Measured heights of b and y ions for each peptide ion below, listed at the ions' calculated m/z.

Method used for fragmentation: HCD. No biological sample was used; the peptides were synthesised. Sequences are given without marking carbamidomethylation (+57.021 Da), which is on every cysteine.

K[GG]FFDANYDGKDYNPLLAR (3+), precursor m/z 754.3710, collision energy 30
175.119	1300 y1
246.156	1300 y2
285.192	300 y5^2
342.214	200 y6^2
359.240	1100 y3
390.214	2300 b2
419.198	100 b6^2
472.324	400 y4
537.282	1801 b3
545.306	700 y9^2
569.377	7100 y5
573.817	2500 y10^2
631.330	800 y11^2
652.309	700 b4
683.420	2900 y6
708.315	500 b11^2
712.862	1100 y12^2
723.346	900 b5
769.884	1600 y13^2
789.847	300 b12^2
805.402	3501 y14^2
837.389	1100 b6
846.483	3601 y7
846.868	400 b13^2
862.916	4099 y15^2
936.450	10000 y16^2
961.510	6499 y8
1000.452	400 b7
1009.984	3701 y17^2
1089.605	600 y9
1115.479	400 b8
1146.627	1899 y10
1172.501	200 b9
1261.654	1899 y11
1424.717	500 y12
1538.760	200 y13

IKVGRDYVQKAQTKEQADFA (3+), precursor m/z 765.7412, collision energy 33
237.123	10000 y2
242.186	3647 b2
341.255	1294 b3
352.150	471 y3
416.737	706 b7^2
466.272	2470 b8^2
530.301	3647 b9^2
554.377	824 b5
594.348	3883 b10^2
618.815	588 y11^2
629.867	8587 b11^2
669.404	3412 b6
680.289	588 y6
693.896	2941 b12^2
744.420	2352 b13^2
808.468	1765 b14^2
832.468	2470 b7
872.989	3176 b15^2
931.536	6588 b8
937.018	3647 b16^2
972.537	3883 b17^2
977.984	824 y17^2
1027.519	3647 y18^2
1030.050	9879 b18^2
1037.490	1883 y9
1059.595	7530 b9
1091.566	1294 y19^2
1108.527	3059 y10
1187.690	2470 b10
1236.622	1647 y11
1258.727	706 b11

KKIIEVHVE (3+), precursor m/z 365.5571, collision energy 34
129.102	6924 b2^2
148.060	10000 y1
242.186	1318 b4^2
247.129	3076 y2
257.197	1538 b2
370.281	2087 b3
384.188	8462 y3
424.771	989 b7^2
483.256	3076 y4
483.365	220 b4
483.785	220 y8^2
612.299	2637 y5
612.408	439 b5
711.476	1099 b6
725.383	659 y6
838.467	110 y7

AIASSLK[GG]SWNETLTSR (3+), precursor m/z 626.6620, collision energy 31
175.119	1200 y1
185.128	8799 b2
256.166	1899 b3
262.151	1400 y2
343.198	400 b4
363.199	3701 y3
430.230	300 b5
476.283	3301 y4
577.330	5200 y5
651.328	200 b11^2
668.336	4500 y10^2
706.373	3799 y6
724.878	2000 y11^2
768.394	1700 y12^2
808.918	200 b14^2
811.910	1899 y13^2
820.416	5801 y7
847.429	4600 y14^2
1006.495	3501 y8
1093.527	10000 y9
1335.665	1600 y10

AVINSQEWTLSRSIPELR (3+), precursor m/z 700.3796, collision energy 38
171.113	4600 b2
175.119	4700 y1
284.197	800 b3
288.203	10000 y2
417.246	200 y3
479.277	500 y8^2
514.298	3301 y4
535.819	600 y9^2
586.343	1000 y10^2
627.382	400 y5
679.383	3601 y11^2
714.414	1200 y6
743.904	2400 y12^2
807.934	1700 y13^2
851.450	5601 y14^2
908.471	9302 y15^2
965.013	5000 y16^2

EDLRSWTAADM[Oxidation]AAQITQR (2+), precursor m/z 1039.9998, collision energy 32
175.119	1311 y1
303.178	328 y2
404.225	328 y3
514.262	492 b4
517.309	328 y4
645.368	328 y5
716.405	328 y6
888.421	164 b7
917.965	10000 y16^2
934.477	1311 y8
959.458	164 b8
975.479	492 y17^2
1030.495	328 b9
1049.504	164 y9
1145.522	2295 b10
1191.579	328 y11
1292.626	328 y12
1565.738	164 y14

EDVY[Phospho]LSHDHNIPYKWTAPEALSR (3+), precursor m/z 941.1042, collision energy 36
175.119	1400 y1
245.077	2600 b2
344.145	900 b3
446.272	1899 y4
575.315	1100 y5
587.175	1100 b4
588.721	500 b9^2
645.743	1400 b10^2
672.367	6802 y6
702.285	500 b11^2
709.875	700 y12^2
743.405	5000 y7
844.452	8501 y8
891.968	1100 y15^2
1030.532	10000 y9
1039.377	600 b8
1061.527	700 y18^2
1158.627	2500 y10
1176.436	600 b9
1290.479	1200 b10
1321.690	1300 y11
1346.631	500 y22^2
1403.563	900 b11
1418.743	4900 y12

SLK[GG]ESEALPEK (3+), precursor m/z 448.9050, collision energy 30
147.113	1300 y1
187.108	500 y3^2
201.123	1000 b2
222.134	100 b3^2
243.650	200 y4^2
276.155	900 y2
373.208	10000 y3
430.211	100 b7^2
443.261	600 b3
486.292	1600 y4
535.280	300 b9^2
557.329	2300 y5
572.304	500 b4
572.796	700 y9^2
629.338	100 y10^2
686.372	700 y6
773.404	1200 y7
788.378	400 b6
859.416	700 b7
902.447	500 y8

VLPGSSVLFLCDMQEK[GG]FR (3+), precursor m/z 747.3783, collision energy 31
175.119	1400 y1
213.160	3601 b2
322.187	1500 y2
411.217	700 y5^2
476.737	700 y6^2
541.298	4500 b6
564.325	2100 y3
614.266	1700 y8^2
670.808	2000 y9^2
693.368	4299 y4
744.342	2000 y10^2
800.884	1300 y11^2
821.426	4099 y5
850.418	600 y12^2
952.467	1801 y6
965.961	1100 y15^2
1014.487	10000 y16^2
1067.494	3301 y7
1227.525	4299 y8
1340.609	2200 y9
1487.677	1400 y10
1600.761	800 y11

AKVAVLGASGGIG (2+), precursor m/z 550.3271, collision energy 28
189.123	3501 y2
200.139	2100 b2
246.145	700 y3
299.208	900 b3
303.166	700 y4
370.245	1899 b4
390.198	1600 y5
427.758	700 b10^2
456.269	2000 b11^2
461.235	700 y6
469.313	4500 b5
512.811	600 b12^2
518.257	3401 y7
582.397	3899 b6
631.341	3601 y8
639.419	700 b7
710.456	1500 b8
730.409	700 y9
797.488	900 b9
801.446	100 y10
854.509	700 b10
900.515	200 y11
911.531	10000 b11

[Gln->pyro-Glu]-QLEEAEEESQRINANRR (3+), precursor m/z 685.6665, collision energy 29
175.119	5898 y1
225.123	4800 b2
258.654	1899 y4^2
354.166	7202 b3
372.217	1100 y6^2
483.209	5601 b4
514.297	800 y8^2
554.246	2600 b5
557.813	4099 y9^2
622.334	4700 y10^2
683.288	900 b6
686.856	7100 y11^2
751.377	8901 y12^2
786.896	10000 y13^2
851.417	4399 y14^2
915.938	900 y15^2
940.940	1200 b16^2

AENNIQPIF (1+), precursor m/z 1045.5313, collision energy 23
279.170	400 y2
315.130	100 b3
376.223	1400 y3
429.173	1200 b4
504.282	4199 y4
542.257	4399 b5
617.366	200 y5
670.315	10000 b6
731.409	200 y6
767.368	500 b7
845.452	300 y7
880.452	2800 b8

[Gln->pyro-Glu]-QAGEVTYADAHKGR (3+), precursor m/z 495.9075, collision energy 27
183.076	500 b2
232.140	200 y2
284.669	300 y5^2
342.183	300 y6^2
360.235	200 y3
369.140	2200 b4
377.701	1100 y7^2
459.233	3301 y8^2
468.209	400 b5
497.294	300 y4
509.757	10000 y9^2
559.291	6401 y10^2
568.331	300 y5
569.257	300 b6
623.812	200 y11^2
652.323	500 y12^2
683.358	400 y6
754.395	600 y7
917.459	200 y8